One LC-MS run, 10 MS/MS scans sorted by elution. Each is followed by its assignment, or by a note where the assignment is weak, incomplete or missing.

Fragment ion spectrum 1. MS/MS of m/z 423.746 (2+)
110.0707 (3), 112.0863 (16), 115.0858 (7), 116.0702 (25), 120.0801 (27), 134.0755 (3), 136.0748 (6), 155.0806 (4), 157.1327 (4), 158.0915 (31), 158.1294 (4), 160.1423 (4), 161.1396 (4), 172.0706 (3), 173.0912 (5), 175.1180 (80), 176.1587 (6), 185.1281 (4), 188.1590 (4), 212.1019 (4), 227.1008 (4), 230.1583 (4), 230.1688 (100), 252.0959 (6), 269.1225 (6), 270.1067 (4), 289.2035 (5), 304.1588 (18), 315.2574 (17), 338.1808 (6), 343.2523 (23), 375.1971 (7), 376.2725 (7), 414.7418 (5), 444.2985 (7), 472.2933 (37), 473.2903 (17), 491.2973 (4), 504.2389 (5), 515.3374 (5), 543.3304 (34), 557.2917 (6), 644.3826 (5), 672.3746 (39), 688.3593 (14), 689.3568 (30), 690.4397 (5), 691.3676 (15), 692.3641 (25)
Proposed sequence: not identified

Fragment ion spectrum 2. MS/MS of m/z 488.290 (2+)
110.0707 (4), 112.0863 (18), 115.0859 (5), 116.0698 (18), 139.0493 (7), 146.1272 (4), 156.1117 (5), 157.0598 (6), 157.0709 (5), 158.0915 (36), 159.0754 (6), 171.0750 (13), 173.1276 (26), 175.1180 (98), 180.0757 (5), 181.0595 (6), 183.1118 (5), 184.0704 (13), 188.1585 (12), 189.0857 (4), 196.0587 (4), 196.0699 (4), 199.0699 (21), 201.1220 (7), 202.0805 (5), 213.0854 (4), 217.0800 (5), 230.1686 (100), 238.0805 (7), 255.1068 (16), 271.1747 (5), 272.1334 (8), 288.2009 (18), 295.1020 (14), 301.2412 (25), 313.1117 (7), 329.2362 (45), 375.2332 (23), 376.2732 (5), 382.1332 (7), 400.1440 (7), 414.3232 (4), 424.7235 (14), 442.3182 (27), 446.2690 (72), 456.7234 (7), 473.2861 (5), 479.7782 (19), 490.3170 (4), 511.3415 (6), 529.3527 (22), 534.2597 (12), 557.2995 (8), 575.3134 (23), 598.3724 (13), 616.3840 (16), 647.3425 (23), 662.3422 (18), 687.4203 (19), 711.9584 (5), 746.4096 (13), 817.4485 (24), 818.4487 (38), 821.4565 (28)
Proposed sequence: [+229.1629]-VISSANR, 80%; alternatively something unlisted, 20%
Annotated peaks:
230.1686,intact tag
175.1180,y1
329.2362,b1
158.0915,y1-NH3
442.3182,b2
301.2412,a1
647.3425,y6
529.3527,b3
479.7782,precursor-NH3++
687.4203,b5
112.0863,Imm-R-NH3
616.3840,b4
598.3724,b4-H2O
534.2597,y5
272.1334,y2-NH3
511.3415,b3-H2O
414.3232,a2

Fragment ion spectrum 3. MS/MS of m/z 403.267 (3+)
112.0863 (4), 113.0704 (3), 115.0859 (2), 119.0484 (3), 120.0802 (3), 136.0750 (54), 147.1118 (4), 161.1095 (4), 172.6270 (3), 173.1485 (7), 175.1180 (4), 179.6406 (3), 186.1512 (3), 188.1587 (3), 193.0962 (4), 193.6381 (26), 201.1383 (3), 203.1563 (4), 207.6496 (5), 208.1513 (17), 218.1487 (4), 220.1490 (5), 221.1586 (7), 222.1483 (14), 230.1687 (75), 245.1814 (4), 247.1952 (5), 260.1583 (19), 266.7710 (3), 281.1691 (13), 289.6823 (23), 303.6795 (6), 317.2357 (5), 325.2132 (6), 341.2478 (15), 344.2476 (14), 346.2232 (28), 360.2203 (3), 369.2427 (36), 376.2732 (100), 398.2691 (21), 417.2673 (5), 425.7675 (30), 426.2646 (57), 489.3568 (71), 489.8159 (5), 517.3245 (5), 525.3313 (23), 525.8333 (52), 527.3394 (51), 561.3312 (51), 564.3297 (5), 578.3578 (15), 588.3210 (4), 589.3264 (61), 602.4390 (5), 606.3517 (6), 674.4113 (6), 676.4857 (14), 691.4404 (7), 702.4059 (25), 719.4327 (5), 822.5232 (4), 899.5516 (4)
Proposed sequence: unassigned

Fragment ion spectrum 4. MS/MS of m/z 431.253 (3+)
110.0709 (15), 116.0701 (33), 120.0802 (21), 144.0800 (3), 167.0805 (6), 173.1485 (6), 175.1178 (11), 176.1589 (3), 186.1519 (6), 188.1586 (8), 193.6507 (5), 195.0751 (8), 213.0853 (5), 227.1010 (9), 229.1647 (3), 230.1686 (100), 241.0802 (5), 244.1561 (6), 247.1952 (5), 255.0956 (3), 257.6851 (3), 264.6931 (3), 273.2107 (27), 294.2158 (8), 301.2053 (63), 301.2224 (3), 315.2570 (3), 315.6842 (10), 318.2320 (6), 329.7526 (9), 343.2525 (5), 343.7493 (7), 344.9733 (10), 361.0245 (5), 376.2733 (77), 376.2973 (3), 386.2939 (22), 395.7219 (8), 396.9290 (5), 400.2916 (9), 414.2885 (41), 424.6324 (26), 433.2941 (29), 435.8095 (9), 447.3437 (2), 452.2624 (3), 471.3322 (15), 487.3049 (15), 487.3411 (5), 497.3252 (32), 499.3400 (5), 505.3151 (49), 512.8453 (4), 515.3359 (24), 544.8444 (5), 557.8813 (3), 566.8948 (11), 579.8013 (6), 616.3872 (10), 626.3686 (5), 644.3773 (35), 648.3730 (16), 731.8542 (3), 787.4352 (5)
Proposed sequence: unidentified

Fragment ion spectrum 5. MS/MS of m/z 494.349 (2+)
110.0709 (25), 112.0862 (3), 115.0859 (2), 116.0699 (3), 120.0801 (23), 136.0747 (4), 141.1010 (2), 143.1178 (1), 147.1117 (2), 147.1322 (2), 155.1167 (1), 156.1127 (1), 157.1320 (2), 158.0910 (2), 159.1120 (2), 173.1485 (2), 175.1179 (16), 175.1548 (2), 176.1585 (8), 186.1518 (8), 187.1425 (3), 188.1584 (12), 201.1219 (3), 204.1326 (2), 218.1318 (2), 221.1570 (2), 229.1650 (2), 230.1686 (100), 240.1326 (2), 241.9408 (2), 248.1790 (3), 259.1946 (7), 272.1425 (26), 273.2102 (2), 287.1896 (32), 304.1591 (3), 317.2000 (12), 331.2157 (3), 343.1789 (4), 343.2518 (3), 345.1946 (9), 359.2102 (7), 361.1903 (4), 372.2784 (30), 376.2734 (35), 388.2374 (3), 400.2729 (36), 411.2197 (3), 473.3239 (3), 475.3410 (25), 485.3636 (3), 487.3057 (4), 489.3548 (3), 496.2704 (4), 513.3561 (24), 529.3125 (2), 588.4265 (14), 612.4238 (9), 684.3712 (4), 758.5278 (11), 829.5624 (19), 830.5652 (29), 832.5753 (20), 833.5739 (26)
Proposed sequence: unidentified

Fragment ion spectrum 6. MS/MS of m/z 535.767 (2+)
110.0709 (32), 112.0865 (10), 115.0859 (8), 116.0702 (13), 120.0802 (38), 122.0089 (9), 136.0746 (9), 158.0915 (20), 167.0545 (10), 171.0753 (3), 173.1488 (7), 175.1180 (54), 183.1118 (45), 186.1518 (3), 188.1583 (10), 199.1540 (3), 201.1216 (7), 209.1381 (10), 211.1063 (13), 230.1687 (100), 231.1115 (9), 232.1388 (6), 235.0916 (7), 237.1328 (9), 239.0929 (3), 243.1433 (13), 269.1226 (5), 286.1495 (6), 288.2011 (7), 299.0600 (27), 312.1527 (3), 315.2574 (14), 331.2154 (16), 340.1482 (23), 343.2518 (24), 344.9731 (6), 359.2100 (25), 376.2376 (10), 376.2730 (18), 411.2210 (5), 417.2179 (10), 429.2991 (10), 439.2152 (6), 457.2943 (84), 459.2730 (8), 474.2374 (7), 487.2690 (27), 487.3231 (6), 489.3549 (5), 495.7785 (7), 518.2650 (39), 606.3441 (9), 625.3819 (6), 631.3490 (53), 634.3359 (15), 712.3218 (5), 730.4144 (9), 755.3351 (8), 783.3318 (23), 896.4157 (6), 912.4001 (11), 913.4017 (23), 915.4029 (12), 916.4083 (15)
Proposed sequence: no confident match

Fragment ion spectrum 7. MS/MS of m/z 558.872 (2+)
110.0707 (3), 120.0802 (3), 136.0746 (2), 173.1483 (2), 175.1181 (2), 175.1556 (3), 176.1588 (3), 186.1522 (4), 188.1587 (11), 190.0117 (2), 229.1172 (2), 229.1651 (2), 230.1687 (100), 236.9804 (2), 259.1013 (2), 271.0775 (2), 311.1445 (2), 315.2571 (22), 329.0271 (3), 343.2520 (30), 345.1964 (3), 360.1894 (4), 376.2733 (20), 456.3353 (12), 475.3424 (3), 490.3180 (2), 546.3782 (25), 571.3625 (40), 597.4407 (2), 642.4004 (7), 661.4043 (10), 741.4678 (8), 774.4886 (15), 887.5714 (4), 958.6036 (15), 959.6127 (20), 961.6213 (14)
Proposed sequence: no confident match

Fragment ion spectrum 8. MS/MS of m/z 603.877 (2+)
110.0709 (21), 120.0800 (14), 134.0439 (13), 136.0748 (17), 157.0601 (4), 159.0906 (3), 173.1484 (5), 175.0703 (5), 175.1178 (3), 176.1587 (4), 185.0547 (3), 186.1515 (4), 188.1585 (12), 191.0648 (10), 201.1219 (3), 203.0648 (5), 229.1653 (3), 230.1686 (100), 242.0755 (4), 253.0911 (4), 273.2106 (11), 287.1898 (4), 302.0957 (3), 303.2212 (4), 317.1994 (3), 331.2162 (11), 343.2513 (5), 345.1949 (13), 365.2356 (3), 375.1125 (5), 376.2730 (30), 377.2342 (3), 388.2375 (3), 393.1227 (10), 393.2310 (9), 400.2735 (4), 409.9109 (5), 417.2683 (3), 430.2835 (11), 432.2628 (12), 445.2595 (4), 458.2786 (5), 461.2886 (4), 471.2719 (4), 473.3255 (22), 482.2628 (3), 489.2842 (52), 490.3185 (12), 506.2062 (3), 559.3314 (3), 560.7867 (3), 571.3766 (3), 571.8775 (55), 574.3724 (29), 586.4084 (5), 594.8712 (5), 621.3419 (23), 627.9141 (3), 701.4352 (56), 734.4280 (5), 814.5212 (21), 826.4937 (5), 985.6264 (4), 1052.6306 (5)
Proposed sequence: unknown

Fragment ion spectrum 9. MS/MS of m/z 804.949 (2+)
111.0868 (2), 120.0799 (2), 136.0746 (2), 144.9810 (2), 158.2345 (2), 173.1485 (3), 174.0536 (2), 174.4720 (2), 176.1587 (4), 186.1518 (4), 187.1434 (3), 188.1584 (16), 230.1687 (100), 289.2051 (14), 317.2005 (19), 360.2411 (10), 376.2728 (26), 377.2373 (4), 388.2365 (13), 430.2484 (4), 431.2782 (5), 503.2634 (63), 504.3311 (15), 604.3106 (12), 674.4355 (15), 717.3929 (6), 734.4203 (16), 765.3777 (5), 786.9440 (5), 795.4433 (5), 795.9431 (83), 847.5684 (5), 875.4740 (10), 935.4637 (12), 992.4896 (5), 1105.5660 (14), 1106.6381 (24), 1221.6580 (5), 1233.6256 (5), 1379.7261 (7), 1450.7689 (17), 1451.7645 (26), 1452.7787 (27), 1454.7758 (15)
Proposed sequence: unknown

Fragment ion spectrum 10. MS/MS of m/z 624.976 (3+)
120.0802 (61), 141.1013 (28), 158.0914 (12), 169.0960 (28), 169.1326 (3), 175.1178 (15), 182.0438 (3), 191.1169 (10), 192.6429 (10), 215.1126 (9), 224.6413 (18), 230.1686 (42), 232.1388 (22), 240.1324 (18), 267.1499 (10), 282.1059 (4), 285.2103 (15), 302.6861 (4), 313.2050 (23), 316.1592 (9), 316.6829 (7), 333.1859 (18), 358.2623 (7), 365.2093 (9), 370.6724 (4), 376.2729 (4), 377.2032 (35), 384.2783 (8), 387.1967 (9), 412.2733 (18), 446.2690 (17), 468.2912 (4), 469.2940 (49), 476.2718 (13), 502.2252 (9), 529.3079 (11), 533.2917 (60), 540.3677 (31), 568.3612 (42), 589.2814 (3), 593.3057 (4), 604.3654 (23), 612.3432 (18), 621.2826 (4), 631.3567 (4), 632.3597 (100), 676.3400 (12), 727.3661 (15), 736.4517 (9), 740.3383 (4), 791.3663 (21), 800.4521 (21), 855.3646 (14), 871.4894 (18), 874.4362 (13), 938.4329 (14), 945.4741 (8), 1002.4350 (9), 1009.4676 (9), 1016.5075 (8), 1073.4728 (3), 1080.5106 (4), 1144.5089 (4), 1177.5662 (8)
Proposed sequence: unassigned

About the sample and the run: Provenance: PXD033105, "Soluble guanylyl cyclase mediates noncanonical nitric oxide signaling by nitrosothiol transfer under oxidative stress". The study covers Mus musculus and Rattus norvegicus. The study asks how soluble guanylyl cyclase (GC1) alpha subunit transfers nitrosothiols to other proteins (transnitrosation) under oxidative stress, including to oxidized thioredoxin 1 and RhoA. Cysteine S-nitrosation targets were identified by TMT-labelled quantitative proteomics with biotin-switch enrichment of modified peptides. Protease used: trypsin. The experiment used Q Exactive HF as its mass spectrometer.